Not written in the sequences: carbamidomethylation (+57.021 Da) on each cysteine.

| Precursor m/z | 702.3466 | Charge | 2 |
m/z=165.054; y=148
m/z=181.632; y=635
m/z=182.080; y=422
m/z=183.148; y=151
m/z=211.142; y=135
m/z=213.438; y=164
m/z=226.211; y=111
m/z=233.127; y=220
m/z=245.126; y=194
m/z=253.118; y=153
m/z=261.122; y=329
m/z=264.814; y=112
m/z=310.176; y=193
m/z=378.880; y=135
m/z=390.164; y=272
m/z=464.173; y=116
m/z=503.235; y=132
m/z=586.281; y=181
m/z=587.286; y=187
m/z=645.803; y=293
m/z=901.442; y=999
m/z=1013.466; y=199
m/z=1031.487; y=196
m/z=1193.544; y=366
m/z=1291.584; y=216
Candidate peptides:
1) LPYEPFAFEYK [firm, 99%]
Molecular formula: C71H94N12O18
Monoisotopic mass: 1402.6809 Da
Error: -1.6 ppm
Bonds covered: 5 of 10
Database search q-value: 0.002
Protein match: V-type proton ATPase subunit a, vacuolar isoform (VPH1, P32563)
Peptide ends: one end was not made by the enzyme
Order not shown by the fragments: Y3-E4, P5-A7, F8-E9, Y10-K11
Matched peaks:
183.15	a2
211.14	b2
233.13	internal-PY-CO
245.13	internal-PF
261.12	internal-PY
310.18	y2
390.16	internal-PYE
586.28	y4
645.80	y10^2+
901.44	y7
1013.47	y8-NH3
1193.54	y9

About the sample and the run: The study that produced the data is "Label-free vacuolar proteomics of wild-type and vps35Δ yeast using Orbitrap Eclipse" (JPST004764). Organism(s): Saccharomyces cerevisiae. Recorded for this sample: strain: BY4741; material: isolated vacuoles; genotype: wild type; time: stationary phase. The digesting enzyme was trypsin. Fragmentation by HCD; spectra measured on Orbitrap Eclipse.